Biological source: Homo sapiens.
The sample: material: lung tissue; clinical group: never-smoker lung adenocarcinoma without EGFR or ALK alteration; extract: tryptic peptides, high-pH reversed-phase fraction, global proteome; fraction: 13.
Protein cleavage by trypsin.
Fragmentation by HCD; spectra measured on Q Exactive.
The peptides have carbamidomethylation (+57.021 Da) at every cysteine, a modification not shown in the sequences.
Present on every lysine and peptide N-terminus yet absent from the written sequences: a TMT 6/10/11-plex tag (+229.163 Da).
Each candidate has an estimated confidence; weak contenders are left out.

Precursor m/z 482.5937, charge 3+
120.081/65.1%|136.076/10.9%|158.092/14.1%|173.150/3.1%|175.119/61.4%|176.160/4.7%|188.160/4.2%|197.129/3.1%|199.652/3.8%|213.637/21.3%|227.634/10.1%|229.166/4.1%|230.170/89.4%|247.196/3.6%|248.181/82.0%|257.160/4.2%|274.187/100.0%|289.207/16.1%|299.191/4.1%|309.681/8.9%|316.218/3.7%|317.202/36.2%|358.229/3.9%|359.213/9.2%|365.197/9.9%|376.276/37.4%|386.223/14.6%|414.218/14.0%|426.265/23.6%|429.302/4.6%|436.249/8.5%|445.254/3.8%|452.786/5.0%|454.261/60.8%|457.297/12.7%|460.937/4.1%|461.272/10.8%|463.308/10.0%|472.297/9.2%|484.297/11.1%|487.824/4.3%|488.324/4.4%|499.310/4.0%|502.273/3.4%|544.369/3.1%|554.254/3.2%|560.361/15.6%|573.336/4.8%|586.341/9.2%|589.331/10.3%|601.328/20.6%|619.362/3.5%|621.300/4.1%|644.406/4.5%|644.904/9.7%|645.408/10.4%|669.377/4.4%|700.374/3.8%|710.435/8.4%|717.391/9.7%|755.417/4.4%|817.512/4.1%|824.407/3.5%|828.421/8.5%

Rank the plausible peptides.
SHFQQSLDVR (confident, 99%)

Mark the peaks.
| m/z | ion |
|---|---|
| 120.081 | imm. F |
| 158.092 | y1-NH3 |
| 175.119 | y1 |
| 227.634 | b2 2+ |
| 230.170 | intact tag |
| 257.160 | y2-NH3 |
| 274.187 | y2 |
| 289.207 | a1 |
| 317.202 | b1 |
| 365.197 | b4 2+ |
| 414.218 | y7-H2O 2+ |
| 426.265 | a2 |
| 436.249 | b2-H2O |
| 454.261 | b2 |
| 573.336 | a3 |
| 589.331 | y5 |
| 601.328 | b3 |
| 717.391 | y6 |
| 828.421 | y7-NH3 |

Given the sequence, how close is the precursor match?
By calculation the m/z is 482.5948, which means an error of -2.3 ppm.

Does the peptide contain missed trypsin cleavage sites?
Zero.

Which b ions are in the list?
b1, b2, b3 and b4.

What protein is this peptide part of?
Glutamine and serine-rich protein 1 (QSER1, Q2KHR3), residues 888 to 897.